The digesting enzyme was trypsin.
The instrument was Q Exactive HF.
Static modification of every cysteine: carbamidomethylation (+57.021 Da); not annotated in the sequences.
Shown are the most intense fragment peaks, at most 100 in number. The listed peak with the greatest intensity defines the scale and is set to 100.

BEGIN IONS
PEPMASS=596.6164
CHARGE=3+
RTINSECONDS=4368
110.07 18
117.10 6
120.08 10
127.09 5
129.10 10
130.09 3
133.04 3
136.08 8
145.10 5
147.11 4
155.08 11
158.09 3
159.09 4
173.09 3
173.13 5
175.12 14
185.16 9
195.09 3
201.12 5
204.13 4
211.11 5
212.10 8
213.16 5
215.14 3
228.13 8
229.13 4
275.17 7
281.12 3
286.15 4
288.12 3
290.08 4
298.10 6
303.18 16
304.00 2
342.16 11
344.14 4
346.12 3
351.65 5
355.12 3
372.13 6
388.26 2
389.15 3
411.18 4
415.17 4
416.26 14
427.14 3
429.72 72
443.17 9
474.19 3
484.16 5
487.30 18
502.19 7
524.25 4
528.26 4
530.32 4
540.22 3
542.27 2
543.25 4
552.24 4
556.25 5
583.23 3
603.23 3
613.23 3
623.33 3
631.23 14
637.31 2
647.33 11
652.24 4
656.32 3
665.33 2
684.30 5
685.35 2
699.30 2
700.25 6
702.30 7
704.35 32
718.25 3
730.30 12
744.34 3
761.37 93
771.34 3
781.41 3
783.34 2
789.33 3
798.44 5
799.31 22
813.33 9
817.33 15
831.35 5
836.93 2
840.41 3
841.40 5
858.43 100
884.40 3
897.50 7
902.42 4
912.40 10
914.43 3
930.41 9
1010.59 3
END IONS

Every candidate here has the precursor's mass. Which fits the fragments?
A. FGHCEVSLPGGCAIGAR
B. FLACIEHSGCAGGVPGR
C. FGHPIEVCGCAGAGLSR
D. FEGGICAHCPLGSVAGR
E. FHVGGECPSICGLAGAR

Choice A (FGHCEVSLPGGCAIGAR).

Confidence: confident
Annotation: 110.07 H immonium, 120.08 F immonium, 127.09 internal-PG-28, 133.04 C(cam) immonium, 155.08 internal-PG, 158.09 y1-17, 173.13 internal-SL-28, 175.12 y1, 195.09 internal-GH, 201.12 internal-SL, 212.10 internal-PGG, 229.13 y2-17, 286.15 y3-17, 290.08 internal-CE, 298.10 internal-HC, 303.18 y3, 342.16 b3, 346.12 internal-GGCA, 355.12 internal-GHC, 372.13 internal-PGGC, 389.15 internal-CEV, 416.26 y4, 427.14 internal-HCE, 429.72 y9^2+, 443.17 internal-PGGCA, 474.19 a4, 484.16 internal-GHCE, 487.30 y5, 502.19 b4, 556.25 internal-PGGCAI, 603.23 a5, 631.23 b5, 647.33 y6, 702.30 a6, 704.35 y7, 730.30 b6, 744.34 y8-17, 761.37 y8, 789.33 a7, 799.31 b7-18, 817.33 b7, 841.40 y9-17, 858.43 y9, 902.42 a8, 912.40 b8-18, 930.41 b8